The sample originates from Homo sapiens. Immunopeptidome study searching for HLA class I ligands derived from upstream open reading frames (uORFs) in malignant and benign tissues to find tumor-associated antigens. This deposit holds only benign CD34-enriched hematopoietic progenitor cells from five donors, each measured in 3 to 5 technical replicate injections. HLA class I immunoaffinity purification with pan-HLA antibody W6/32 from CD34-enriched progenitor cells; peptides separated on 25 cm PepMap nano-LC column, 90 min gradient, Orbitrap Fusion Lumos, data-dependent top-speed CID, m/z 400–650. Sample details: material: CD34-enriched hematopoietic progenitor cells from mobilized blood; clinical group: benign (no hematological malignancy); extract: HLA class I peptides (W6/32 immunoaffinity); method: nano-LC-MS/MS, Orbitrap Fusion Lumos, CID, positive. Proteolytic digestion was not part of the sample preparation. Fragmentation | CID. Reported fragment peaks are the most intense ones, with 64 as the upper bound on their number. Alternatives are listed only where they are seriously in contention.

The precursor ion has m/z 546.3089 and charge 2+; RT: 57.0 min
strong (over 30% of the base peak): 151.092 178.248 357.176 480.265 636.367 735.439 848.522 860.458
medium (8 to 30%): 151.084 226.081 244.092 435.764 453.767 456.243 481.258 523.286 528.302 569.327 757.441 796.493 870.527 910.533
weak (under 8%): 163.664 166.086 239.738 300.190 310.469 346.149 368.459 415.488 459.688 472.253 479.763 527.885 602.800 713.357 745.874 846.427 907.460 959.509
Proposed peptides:
1) NEIVLKVNY (99%)
Molecular formula: C50H82N12O15
Theoretical neutral mass: 1090.6023 Da
Error: +0.9 ppm
From protein: Target of rapamycin complex 2 subunit MAPKAP1 (MAPKAP1, Q9BPZ7)
Protein positions: 476-484
Taxon: Homo sapiens
Ion assignments:
b2-H2O: 226.081
b2: 244.092
b3: 357.176
b4: 456.243
y4: 523.286
b5: 569.327
y5: 636.367
y6: 735.439
b7: 796.493
y7: 848.522
b8: 910.533